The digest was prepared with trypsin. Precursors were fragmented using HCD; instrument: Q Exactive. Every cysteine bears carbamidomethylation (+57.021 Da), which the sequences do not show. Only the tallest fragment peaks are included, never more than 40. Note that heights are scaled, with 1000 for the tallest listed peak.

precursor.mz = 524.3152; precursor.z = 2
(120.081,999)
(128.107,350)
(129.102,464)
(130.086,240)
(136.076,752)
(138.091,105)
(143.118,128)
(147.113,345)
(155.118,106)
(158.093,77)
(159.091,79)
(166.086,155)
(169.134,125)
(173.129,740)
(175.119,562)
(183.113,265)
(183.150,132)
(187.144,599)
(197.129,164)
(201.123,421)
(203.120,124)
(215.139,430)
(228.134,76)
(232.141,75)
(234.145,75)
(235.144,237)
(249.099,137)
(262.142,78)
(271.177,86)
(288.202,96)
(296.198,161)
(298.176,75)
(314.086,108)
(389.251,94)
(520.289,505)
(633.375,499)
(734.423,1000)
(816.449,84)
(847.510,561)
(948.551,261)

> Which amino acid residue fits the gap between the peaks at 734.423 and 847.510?
Taking the difference yields 113.087, in agreement with leucine or isoleucine (L/I), residue mass 113.084.

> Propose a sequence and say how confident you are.
#1 VTITLMTIR - firm, 99%

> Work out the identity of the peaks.
734.423: y6 | 173.129: a2 | 187.144: int TI-CO | 175.119: y1 | 847.510: y7 | 520.289: y4 | 633.375: y5 | 215.139: int TI | 201.123: b2 | 183.113: b2-H2O | 948.551: y8 | 197.129: int TI-H2O | 296.198: b3-H2O | 288.202: y2 | 389.251: y3 | 271.177: y2-NH3 | 158.093: y1-NH3

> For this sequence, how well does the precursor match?
m/z calculated: 524.3152. Resulting error: 0.0 ppm.

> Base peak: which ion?
The ion y6 accounts for m/z 734.423: the last 6 residues (TLMTIR), charge 1+.

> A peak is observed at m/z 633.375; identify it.
The peak at m/z 633.375 is y5: the last 5 residues (LMTIR), charge 1+.

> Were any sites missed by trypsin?
No missed cleavages.